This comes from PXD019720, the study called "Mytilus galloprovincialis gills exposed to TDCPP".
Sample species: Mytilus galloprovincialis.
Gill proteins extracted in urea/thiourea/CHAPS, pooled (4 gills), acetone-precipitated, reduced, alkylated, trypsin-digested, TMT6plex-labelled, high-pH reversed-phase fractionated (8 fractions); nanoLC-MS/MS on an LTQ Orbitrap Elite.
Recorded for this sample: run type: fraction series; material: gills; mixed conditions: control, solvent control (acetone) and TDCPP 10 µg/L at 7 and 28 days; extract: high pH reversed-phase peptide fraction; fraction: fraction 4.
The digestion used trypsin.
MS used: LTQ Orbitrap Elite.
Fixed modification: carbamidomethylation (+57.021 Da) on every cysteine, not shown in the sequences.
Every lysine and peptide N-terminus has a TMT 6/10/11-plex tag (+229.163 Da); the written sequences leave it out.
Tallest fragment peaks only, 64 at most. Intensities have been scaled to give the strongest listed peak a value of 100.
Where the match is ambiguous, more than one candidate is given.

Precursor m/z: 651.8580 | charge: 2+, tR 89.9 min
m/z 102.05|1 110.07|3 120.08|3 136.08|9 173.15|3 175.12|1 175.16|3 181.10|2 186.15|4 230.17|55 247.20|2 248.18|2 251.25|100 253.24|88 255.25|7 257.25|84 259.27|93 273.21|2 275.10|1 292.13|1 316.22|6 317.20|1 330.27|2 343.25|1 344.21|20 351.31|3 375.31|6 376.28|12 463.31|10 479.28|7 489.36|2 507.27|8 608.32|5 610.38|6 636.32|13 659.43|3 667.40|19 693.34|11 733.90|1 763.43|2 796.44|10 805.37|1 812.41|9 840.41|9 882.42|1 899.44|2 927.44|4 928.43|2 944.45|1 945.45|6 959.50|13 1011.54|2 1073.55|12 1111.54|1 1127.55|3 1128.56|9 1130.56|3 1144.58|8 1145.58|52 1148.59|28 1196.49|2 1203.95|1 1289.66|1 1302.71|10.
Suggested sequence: NYEGFSK
ID confidence: 0.99
Modifications: only the fixed ones
Chemical formula: C54[13C]8H93N11[15N]2O17
Monoisotopic mass: 1301.7021 Da
Intensity explained: 30%
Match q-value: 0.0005
Residues the ladder does not order: none
Ions assigned:
m/z 102.05|1[imm. E] 110.07|3[unassigned] 120.08|3[imm. F] 136.08|9[imm. Y] 173.15|3[unassigned] 175.12|1[unassigned] 175.16|3[unassigned] 181.10|2[unassigned] 186.15|4[unassigned] 230.17|55[cleaved tag] 247.20|2[unassigned] 248.18|2[unassigned] 251.25|100[unassigned] 253.24|88[unassigned] 255.25|7[unassigned] 257.25|84[unassigned] 259.27|93[unassigned] 273.21|2[unassigned] 275.10|1[unassigned] 292.13|1[GFS internal] 316.22|6[a1] 317.20|1[unassigned] 330.27|2[unassigned] 343.25|1[unassigned] 344.21|20[b1] 351.31|3[unassigned] 375.31|6[unassigned] 376.28|12[y1] 463.31|10[y2] 479.28|7[a2] 489.36|2[unassigned] 507.27|8[b2] 608.32|5[a3] 610.38|6[y3] 636.32|13[b3] 659.43|3[unassigned] 667.40|19[y4] 693.34|11[b4] 733.90|1[unassigned] 763.43|2[unassigned] 796.44|10[y5] 805.37|1[unassigned] 812.41|9[a5] 840.41|9[b5] 882.42|1[unassigned] 899.44|2[unassigned] 927.44|4[b6] 928.43|2[unassigned] 944.45|1[unassigned] 945.45|6[unassigned] 959.50|13[y6] 1011.54|2[unassigned] 1073.55|12[unassigned] 1111.54|1[unassigned] 1127.55|3[unassigned] 1128.56|9[unassigned] 1130.56|3[unassigned] 1144.58|8[unassigned] 1145.58|52[unassigned] 1148.59|28[unassigned] 1196.49|2[unassigned] 1203.95|1[unassigned] 1289.66|1[unassigned] 1302.71|10[precursor].